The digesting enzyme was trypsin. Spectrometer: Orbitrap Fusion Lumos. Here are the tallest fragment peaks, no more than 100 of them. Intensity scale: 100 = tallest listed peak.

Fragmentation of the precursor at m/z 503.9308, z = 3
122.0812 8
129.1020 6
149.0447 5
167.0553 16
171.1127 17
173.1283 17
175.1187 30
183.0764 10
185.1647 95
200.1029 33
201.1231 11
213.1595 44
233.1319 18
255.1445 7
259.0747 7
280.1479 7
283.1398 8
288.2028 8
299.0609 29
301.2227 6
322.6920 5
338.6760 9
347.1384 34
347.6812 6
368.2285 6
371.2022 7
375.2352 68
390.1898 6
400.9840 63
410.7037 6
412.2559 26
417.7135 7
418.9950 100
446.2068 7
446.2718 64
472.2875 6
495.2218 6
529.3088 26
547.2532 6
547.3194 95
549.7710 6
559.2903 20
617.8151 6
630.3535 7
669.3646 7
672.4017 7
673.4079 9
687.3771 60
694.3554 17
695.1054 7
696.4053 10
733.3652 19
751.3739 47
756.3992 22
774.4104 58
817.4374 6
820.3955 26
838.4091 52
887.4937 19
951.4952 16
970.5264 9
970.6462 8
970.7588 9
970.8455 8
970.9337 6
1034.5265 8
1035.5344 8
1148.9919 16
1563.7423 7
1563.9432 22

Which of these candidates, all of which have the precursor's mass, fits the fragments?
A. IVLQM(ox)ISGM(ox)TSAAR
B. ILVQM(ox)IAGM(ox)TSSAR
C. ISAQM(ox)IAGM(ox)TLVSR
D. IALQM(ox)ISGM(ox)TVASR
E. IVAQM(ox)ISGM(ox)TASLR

E - IVAQM(ox)ISGM(ox)TASLR. Ion matches (b and y): 2 for A, 1 for B, 3 for C, 1 for D and 14 for E.

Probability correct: 99%
Annotation:
171.1127 → int. VA
173.1283 → int. IS-CO
175.1187 → y1
185.1647 → a2
200.1029 → int. AQ
201.1231 → int. IS
213.1595 → b2
288.2028 → y2
338.6760 → y6-H2O 2+
347.1384 → int. AQM(ox)
347.6812 → y6 2+
375.2352 → y3
410.7037 → y8-H2O 2+
412.2559 → b4
446.2068 → int. VAQM(ox)
446.2718 → y4
529.3088 → y5-H2O
547.3194 → y5
549.7710 → y10 2+
559.2903 → b5
630.3535 → y6-CH4SO
687.3771 → y7-CH4SO
694.3554 → y6
733.3652 → y7-H2O
751.3739 → y7
774.4104 → y8-CH4SO
820.3955 → y8-H2O
838.4091 → y8
887.4937 → y9-CH4SO
951.4952 → y9
1034.5265 → y10-CH4SO
1035.5344 → y10-CH4SO 13C